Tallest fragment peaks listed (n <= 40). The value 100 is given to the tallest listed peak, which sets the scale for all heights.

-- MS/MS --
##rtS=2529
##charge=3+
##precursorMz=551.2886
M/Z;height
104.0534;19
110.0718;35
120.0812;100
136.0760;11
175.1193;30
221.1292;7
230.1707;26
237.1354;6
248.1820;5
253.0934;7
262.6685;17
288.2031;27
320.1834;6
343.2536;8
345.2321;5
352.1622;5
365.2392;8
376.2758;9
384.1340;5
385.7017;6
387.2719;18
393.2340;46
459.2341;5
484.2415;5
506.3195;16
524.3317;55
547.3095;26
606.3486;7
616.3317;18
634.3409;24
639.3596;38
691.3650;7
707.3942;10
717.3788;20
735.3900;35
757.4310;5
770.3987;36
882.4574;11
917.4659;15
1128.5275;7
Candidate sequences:
1. [+229.1629]-YPGSTFMDHVLR (prob. 99%)
Modified residues: a TMT 6/10/11-plex tag on the N-terminus | Monoisotopic mass: 1650.8391 Da | Precursor error: +2.9 ppm | Explained intensity: 93% | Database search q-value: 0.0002 | Protein's organism: Rattus norvegicus
Peak identities: 175.12 (y1 +R) | 288.20 (y2 +L) | 387.27 (y3 +V) | 524.33 (y4 +H) | 262.67 (y4++) | 639.36 (y5 +D) | 320.18 (y5++) | 770.40 (y6 +M) | 385.70 (y6++) | 917.47 (y7 +F) | 459.23 (y7++) | 393.23 (b1 +[+229.1629]-Y) | 547.31 (b3 +PG) | 634.34 (b4 +S) | 735.39 (b5 +T) | 882.46 (b6 +F) | 1128.53 (b8 +MD) | 506.32 (y4-H2O) | 616.33 (b4-H2O) | 717.38 (b5-H2O) | 365.24 (a1) | 606.35 (a4) | 707.39 (a5) | 237.14 (int HV) | 253.09 (int DH) | 352.16 (int DHV) | 384.13 (int MDH) | 104.05 (immonium M) | 110.07 (immonium H) | 120.08 (immonium F) | 136.08 (immonium Y) | 230.17 (whole tag)

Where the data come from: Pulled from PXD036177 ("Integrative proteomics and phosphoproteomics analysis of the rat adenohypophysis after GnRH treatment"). Taxonomy: Rattus norvegicus. Sample details: material: adenohypophysis; multiplexed conditions: negative control and GnRH (gonadorelin) treated. The enzyme used for digestion was trypsin. Acquired on Q Exactive HF with HCD.